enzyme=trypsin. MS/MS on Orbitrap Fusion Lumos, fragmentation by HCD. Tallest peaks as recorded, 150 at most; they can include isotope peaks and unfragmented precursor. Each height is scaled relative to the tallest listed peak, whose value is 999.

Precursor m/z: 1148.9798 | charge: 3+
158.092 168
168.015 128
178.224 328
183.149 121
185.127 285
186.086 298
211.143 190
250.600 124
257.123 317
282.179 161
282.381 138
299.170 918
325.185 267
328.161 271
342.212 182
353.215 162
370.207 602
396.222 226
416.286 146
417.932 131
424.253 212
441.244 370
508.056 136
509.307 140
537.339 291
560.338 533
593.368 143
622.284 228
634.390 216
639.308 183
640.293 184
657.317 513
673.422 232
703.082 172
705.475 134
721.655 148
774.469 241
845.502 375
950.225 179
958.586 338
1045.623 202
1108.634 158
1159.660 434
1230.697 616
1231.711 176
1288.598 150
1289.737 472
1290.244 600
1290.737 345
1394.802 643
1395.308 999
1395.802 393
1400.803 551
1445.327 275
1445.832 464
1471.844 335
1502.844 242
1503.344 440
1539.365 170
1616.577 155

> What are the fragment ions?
{"158.092": "int. NA-CO", "183.149": "int. PI-CO", "185.127": "b2", "186.086": "int. NA", "211.143": "int. PI", "257.123": "int. NAA", "282.179": "int. IPA", "299.170": "b3", "342.212": "a4", "353.215": "int. PALA", "370.207": "b4", "416.286": "y4", "424.253": "int. PALAA", "441.244": "b5", "537.339": "int. PALAAL", "560.338": "y6", "639.308": "b7-H2O", "640.293": "b7-NH3", "657.317": "b7", "673.422": "y7", "774.469": "y8", "845.502": "y9", "958.586": "y10", "1045.623": "y11", "1159.660": "y12", "1230.697": "y13", "1231.711": "y13 13C", "1289.737": "y27^2+", "1290.244": "y27^2+ 13C", "1290.737": "y27^2+ 13C2", "1394.802": "y29^2+", "1395.308": "y29^2+ 13C", "1395.802": "y29^2+ 13C2", "1400.803": "y15", "1445.327": "y30^2+", "1445.832": "y30^2+ 13C", "1471.844": "y16", "1502.844": "y31^2+", "1503.344": "y31^2+ 13C"}

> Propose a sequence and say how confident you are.
ALNAADTPIPALAALKDVDLAGLANSLATLSGGLVK
Conf.: 99%

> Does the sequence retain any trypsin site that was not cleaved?
Cleavage was missed after K16, for a total of 1.

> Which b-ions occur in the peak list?
b2, b3, b4, b5 and b7.

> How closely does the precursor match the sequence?
Referenced to the computed m/z of 1148.9819, the error is -1.8 ppm.

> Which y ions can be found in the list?
y4, y6, y7, y8, y9, y10, y11, y12, y13, y15, y16, y27, y29, y30 and y31.